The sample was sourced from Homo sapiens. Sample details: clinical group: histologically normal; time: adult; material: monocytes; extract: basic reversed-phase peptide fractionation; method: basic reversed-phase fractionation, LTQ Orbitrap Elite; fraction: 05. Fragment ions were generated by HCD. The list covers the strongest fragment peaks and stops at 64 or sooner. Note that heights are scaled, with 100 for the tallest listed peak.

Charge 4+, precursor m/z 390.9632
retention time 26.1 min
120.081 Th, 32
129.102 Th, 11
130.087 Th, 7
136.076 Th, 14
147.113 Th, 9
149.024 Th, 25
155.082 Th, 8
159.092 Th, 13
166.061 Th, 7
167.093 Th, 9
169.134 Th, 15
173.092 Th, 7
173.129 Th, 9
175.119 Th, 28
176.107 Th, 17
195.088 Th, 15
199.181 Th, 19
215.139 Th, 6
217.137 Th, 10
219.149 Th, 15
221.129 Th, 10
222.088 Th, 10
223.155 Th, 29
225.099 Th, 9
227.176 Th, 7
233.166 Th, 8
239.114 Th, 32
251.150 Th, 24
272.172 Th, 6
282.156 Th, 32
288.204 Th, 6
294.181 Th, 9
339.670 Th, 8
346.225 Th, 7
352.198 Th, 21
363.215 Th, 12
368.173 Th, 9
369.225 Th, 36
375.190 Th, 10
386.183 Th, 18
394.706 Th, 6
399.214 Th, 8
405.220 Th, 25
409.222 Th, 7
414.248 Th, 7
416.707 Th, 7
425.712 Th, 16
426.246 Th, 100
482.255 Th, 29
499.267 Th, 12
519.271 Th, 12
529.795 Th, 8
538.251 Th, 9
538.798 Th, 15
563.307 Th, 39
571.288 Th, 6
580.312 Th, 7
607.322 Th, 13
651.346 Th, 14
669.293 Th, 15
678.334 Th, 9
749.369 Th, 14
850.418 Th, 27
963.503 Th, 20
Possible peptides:
1) VFTHLLTADHGPPR (very strong)
Modifications: none | Intensity explained: 71% | Bonds covered: 11 of 13 | Protein: UPF0598 protein C8orf82 (C8orf82, Q6P1X6) | Residues: 113-126 | Species: Homo sapiens | Neutral mass: 1559.824 Da
Fragment annotation: y1 = 175.119, y2 = 272.172, y3 = 369.225, y4 = 426.246, y5 = 563.307, y5^2 = 282.156, y6 = 678.334, y6^2 = 339.670, y7 = 749.369, y7^2 = 375.190, y8 = 850.418, y8^2 = 425.712, y9 = 963.503, y9^2 = 482.255, y10^2 = 538.798, y11^2 = 607.322, y11^3 = 405.220, y3-17 = 352.198, y4-17 = 409.222, y8-18^2 = 416.707, y10-18^2 = 529.795, a2 = 219.149, int GP = 155.082, int HG-28 = 167.093, int TA = 173.092, int HG = 195.088, int LL-28 = 199.181, int LT = 215.139, int HL-28 = 223.155, int LL = 227.176, int TH = 239.114, int HL = 251.150, int FTH-18 = 368.173, int FTH = 386.183, int FTHL = 499.267, F immonium = 120.081